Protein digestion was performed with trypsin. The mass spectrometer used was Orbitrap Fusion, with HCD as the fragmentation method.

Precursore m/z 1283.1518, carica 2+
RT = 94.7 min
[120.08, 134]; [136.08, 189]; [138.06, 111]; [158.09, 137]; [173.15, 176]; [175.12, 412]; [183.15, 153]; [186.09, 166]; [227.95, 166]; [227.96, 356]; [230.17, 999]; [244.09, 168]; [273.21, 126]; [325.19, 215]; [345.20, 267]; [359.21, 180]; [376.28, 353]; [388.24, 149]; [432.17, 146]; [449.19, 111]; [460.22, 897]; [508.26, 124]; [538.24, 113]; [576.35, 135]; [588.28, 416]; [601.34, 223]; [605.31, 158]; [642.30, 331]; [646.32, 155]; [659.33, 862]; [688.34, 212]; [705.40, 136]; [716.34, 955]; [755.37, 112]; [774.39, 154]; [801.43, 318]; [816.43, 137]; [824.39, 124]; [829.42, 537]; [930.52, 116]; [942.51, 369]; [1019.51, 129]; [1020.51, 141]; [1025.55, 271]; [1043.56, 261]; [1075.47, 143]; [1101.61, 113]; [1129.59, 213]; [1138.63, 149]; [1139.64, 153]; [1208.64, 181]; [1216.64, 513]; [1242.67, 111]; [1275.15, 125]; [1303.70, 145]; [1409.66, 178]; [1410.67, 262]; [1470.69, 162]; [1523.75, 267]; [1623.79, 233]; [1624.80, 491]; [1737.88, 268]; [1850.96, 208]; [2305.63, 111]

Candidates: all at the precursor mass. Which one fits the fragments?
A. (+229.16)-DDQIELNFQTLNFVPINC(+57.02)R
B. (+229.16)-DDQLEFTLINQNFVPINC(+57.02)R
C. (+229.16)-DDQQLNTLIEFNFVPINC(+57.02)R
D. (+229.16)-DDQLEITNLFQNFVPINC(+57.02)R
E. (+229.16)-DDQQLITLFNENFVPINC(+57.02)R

Answer: E ((+229.16)-DDQQLITLFNENFVPINC(+57.02)R).

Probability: 99%
Fragment assignments:
y1: 175.12
y3: 449.19
y5: 659.33
y8: 1019.51
y11: 1409.66
y13: 1623.79
b1: 345.20
b2: 460.22
b3: 588.28
b4: 716.34
b5: 829.42
b6: 942.51
b7: 1043.56
b9: 1303.70
y1-NH3: 158.09
y3-NH3: 432.17
y5-NH3: 642.30
b7-H2O: 1025.55
b8-H2O: 1138.63
a4: 688.34
a5: 801.43
int(DQ): 244.09
int(PIN): 325.19
immonium F: 120.08
whole tag: 230.17
y8 M+1: 1020.51
b8-H2O M+1: 1139.64
y11 M+1: 1410.67